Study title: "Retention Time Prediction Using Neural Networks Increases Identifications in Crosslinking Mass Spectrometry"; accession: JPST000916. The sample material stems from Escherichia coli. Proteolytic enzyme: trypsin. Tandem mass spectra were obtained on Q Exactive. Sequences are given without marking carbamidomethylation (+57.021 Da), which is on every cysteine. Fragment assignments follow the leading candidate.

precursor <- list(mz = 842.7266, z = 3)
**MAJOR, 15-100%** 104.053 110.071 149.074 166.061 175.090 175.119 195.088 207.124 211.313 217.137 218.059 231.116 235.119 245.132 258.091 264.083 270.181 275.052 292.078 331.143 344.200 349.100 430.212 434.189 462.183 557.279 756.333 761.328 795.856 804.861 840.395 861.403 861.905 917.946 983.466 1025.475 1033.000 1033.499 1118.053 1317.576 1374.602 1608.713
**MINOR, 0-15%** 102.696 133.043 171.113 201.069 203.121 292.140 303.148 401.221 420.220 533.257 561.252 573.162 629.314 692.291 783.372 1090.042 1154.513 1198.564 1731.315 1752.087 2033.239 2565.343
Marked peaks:
804.861  y15++
349.100  b3
104.053  immonium M
235.119  int PH
292.078  b2
1033.499  y19++ isotope
983.466  y18++
1374.602  y13
331.143  int CGL
434.189  a4
1608.713  y15
1033.000  y19++
462.183  b4
861.905  y16++ isotope
231.116  int VM
270.181  int GLV
110.071  immonium H
1118.053  y21++
218.059  int CG
917.946  y17++
1025.475  y10
344.200  int LVM
840.395  y8
756.333  y14++
861.403  y16++
430.212  int CGLV
264.083  a2
175.119  y1
217.137  int ML-CO
795.856  y15-H2O++
1317.576  y12
207.124  int PH-CO
195.088  int HG
557.279  y5
245.132  int ML
561.252  b5
420.220  y4
533.257  a5
1154.513  y11
133.043  immonium C(cam)
401.221  int GLVM
203.121  int VM-CO
292.140  int PHG
783.372  y7
171.113  int GL
692.291  b6
Suggested sequence: MCGLVMLLPHGYEGQGPEHSSAR (confidence 99%)
Modifications: only the fixed ones
Elemental formula: C107H168N32O33S3
Calculated monoisotopic mass: 2525.1614 Da
Precursor error: -1.3 ppm
Intensity explained: 81%
Backbone bonds with an ion: 17 of 22
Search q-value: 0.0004
Protein: 2-oxoglutarate dehydrogenase E1 component (sucA, P0AFG5)
Position in protein: 711-733
Protein's organism: Escherichia coli
Residues whose order the peaks leave open: M1-C2, G14-Q15, P17-E18, S20-A22